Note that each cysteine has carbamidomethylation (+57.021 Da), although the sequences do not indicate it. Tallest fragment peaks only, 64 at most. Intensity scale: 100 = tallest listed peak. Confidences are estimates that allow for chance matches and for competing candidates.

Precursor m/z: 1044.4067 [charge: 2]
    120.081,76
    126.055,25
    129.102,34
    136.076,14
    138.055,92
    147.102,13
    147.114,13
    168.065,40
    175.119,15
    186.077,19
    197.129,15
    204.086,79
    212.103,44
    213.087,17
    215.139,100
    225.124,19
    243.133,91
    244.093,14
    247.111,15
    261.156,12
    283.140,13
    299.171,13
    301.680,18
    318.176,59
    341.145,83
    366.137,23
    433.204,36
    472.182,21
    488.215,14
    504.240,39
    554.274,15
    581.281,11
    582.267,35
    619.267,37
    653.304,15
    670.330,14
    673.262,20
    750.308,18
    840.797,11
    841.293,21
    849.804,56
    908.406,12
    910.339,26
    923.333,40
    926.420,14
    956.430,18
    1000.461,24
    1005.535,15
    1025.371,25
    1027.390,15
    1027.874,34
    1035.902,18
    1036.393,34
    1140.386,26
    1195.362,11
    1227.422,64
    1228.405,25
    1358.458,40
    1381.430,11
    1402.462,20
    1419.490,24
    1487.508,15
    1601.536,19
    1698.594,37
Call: EIFPNQ[Deamidated]MSDDCMDADGNK [tentative] or EIFPN[Deamidated]QMSDDCMDADGNK [tentative]
The peaks do not settle the modification site.
Protein match: Beta-microseminoprotein (Msmb, O08540)
Location: 28-45
Species: Mus musculus
Peak annotations, taking the likeliest candidate: 120.081 is Imm-F | 129.102 is y1-H2O | 147.114 is y1 | 212.103 is int PN | 215.139 is a2 | 225.124 is b2-H2O | 243.133 is b2 | 244.093 is int NQ[Deamidated] | 261.156 is y2 | 318.176 is y3 | 341.145 is int PNQ[Deamidated] | 433.204 is y4 | 472.182 is int PNQ[Deamidated]M | 488.215 is int FPNQ[Deamidated] | 504.240 is y5 | 619.267 is y6 | 750.308 is y7 | 840.797 is y15-H2O^2 | 841.293 is y15-NH3^2 | 849.804 is y15^2 | 910.339 is y8 | 923.333 is y16^2 | 1025.371 is y9 | 1140.386 is y10 | 1227.422 is y11 | 1358.458 is y12 | 1487.508 is y13 | 1601.536 is y14 | 1698.594 is y15

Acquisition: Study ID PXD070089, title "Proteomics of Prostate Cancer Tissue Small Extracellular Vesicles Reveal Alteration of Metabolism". The sample is from Mus musculus. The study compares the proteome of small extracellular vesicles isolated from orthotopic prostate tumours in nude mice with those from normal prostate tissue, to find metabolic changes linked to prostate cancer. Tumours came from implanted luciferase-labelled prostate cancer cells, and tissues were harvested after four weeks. Experimental condition: material: prostate tissue small extracellular vesicles; extract: ultracentrifugation with iodixanol density cushion. Proteins were proteolysed with trypsin. Note that the data were acquired on Q Exactive HF with HCD fragmentation.